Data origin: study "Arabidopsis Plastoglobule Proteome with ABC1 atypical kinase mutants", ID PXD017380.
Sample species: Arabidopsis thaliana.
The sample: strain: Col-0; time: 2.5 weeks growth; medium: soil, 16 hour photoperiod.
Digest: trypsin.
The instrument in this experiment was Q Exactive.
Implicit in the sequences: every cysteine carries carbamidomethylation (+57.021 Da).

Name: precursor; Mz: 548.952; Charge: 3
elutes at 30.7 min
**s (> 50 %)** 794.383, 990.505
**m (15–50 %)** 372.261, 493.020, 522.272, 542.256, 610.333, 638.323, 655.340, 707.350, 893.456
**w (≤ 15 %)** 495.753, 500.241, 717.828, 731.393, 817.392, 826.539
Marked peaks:
522.27  y4
707.35  y6 +GQ
794.38  y7 +S
893.46  y8 +V
990.51  y9 +P
495.75  y9^2
542.26  b6
655.34  b7 +L
638.32  b7-17
Sequence: AAVEGNLPVSGQYSPR (90%)
Formula: C71H113N21O24
Bond coverage: 6 of 15
Species: Arabidopsis thaliana
Order not shown by the fragments: A1-N6, G11-Q12, Y13-R16